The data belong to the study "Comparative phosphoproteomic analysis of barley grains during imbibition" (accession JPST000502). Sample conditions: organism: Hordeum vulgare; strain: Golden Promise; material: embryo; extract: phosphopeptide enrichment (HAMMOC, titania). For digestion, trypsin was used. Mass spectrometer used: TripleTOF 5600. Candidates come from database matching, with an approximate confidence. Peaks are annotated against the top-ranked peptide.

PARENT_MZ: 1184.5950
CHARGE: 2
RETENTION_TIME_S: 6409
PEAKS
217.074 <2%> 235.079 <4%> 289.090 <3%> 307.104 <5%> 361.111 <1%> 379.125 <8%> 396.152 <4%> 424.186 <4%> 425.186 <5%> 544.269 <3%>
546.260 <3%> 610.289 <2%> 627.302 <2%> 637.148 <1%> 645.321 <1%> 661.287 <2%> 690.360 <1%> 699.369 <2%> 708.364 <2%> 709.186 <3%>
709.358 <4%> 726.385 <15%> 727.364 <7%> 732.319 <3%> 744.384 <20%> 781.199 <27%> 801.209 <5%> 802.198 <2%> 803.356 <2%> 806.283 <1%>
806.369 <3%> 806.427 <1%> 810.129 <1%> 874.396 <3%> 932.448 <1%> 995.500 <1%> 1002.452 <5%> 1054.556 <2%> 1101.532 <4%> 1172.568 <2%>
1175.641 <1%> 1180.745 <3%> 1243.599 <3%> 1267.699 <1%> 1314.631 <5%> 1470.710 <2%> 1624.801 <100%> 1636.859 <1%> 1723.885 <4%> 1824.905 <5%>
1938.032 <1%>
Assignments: 546.260 (y4); 661.287 (y5 +D); 732.319 (y6 +A); 803.356 (y7 +A); 874.396 (y8 +A); 1002.452 (y9 +Q); 1101.532 (y10 +V); 1172.568 (y11 +A); 1243.599 (y12 +A); 1314.631 (y13 +A); 1470.710 (y15 +GV); 1624.801 (y17 +PG); 1723.885 (y18 +V); 1824.905 (y19 +T); 1938.032 (y20 +L); 544.269 (b6); 645.321 (b7 +T); 744.384 (b8 +V); 1054.556 (b12); 1636.859 (b19); 627.302 (b7-H2O); 726.385 (b8-H2O); 727.364 (b8-NH3)
Matches: {"ATGSNLTVPGGVAAAVQAAADQNER": 0.99}
Elemental formula: C97H162N32O37
Bond coverage: 15 of 24
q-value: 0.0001
Measured neutral mass: 2367.175 Da
Order not fixed by the main ion series: A1-N5, P9-G10, G11-V12, Q22-R25